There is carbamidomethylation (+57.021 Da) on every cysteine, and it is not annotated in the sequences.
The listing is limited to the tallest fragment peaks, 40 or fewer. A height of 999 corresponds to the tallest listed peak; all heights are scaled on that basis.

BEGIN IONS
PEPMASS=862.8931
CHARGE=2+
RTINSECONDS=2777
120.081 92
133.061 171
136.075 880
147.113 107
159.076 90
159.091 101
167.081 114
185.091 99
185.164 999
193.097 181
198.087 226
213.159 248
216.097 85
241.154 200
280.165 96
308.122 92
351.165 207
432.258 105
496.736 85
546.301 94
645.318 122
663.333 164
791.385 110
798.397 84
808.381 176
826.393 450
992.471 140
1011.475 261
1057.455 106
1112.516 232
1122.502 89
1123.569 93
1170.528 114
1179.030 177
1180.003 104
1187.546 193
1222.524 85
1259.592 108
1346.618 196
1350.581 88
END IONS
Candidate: ASGYSFTGYNMNWVK (prob. 0.99)
PTMs: none; Chemical formula: C79H109N19O23S; Precursor mass error: +3.0 ppm; Explained intensity: 38%; Bonds covered: 10 of 14; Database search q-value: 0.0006
Peak assignments: 120.081 = F immonium, 136.075 = Y immonium, 147.113 = y1+, 159.076 = b2+, 159.091 = W immonium, 198.087 = b3-H2O+, 216.097 = b3+, 308.122 = internal-SGY, 432.258 = y3+, 546.301 = y4+, 791.385 = y6+, 1011.475 = y8+, 1112.516 = y9+, 1259.592 = y10+, 1346.618 = y11+

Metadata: The biological source of the sample is Mus musculus. Recorded for this sample: material: prostate tissue small extracellular vesicles; extract: ultracentrifugation with iodixanol density cushion. Proteolytic enzyme: trypsin. Instrument: Q Exactive HF (fragmentation by HCD).